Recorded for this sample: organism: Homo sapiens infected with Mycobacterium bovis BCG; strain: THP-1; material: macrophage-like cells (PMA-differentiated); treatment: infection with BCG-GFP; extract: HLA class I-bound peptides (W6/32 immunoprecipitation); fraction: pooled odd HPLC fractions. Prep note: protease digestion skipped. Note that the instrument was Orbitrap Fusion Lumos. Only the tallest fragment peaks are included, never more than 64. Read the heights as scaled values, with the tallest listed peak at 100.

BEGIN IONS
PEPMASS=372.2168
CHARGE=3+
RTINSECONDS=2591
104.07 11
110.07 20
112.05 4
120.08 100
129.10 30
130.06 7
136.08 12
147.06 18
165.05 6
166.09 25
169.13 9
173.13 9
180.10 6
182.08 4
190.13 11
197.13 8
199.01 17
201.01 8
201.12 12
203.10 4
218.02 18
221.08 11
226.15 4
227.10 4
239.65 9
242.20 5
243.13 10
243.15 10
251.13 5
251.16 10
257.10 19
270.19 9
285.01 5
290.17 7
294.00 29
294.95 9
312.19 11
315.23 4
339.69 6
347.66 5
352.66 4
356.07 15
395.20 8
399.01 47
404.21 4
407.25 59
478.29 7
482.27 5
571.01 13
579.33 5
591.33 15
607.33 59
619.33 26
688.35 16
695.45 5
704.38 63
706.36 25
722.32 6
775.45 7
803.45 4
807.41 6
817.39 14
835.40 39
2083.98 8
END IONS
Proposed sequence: RIHATLLEY-(-0.98), probability 0.85; or other, probability 0.15
Modifications: amidation on the C-terminus
Mass error: -0.8 ppm
Explained intensity: 14%
Protein match: Coiled-coil domain-containing protein 93 (CCDC93, Q567U6)
Precursor neutral mass: 1113.629 Da
Stretches of unproven order: R1-I2, L6-Y9
Explained peaks: 270.19 (b_2), 407.25 (b_3), 478.29 (b_4), 239.65 (b_4^2+), 579.33 (b_5), 290.17 (b_5^2+), 242.20 (a_2), 110.07 (H immonium), 136.08 (Y immonium)